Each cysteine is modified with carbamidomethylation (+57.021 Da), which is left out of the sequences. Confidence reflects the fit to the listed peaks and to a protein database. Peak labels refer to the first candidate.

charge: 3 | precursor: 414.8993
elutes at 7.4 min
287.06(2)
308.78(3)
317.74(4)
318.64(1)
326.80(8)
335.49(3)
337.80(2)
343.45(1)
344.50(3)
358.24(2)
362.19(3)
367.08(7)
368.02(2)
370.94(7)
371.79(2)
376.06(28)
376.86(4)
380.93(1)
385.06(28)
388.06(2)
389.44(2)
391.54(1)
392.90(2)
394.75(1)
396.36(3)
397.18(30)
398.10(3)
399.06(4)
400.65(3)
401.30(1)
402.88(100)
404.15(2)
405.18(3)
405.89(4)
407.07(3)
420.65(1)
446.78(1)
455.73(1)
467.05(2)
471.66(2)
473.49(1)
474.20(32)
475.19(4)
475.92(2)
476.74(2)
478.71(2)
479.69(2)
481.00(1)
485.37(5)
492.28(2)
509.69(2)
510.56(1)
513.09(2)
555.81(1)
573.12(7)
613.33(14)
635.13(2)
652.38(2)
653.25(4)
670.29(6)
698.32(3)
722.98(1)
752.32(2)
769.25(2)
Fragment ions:
- 402.88: y4
- 474.20: y5
- 573.12: y6
- 670.29: b7
- 376.06: b8-H2O^2+
- 397.18: a4
- 385.06: b8^2+ or y4-H2O
- 475.19: y5 isotope
Call: QKAPGSTVAGQAK
ID confidence: 0.98
Other candidates: none in contention
Formula: C52H91N17O18; Error: +2.6 ppm; Bonds covered: 3 of 12; Source protein: Phosphate acetyltransferase (C8U37_12332, A0A2T5IBR3); Location: 286-298; Protein's organism: Trichococcus patagoniensis; Neutral mass: 1241.676 Da; Residues the ladder does not order: Q1-T7, G10-K13

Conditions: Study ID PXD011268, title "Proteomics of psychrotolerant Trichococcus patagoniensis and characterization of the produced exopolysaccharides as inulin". Material from Trichococcus patagoniensis was analysed. The study examines cold adaptation in the psychrotolerant bacterium Trichococcus patagoniensis, which grows best at 30 °C but can grow below 0 °C and produces exopolysaccharide in the cold. Proteomes of cells grown at 0 °C and 30 °C were compared in quadruplicate cultures. Each sample was split into 4 gel slices, and the exopolysaccharide was characterised. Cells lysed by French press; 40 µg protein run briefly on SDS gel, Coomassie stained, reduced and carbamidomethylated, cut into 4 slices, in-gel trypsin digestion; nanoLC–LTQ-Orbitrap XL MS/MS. Experimental condition: strain: DSM 18806T; material: cells; treatment: growth at 30 °C; extract: French press lysate, in-gel tryptic digest; fraction: gel slice b. Digestion protease: trypsin. Peptides were fragmented with CID. Low-resolution MS/MS; allow 0.5 m/z on fragment masses.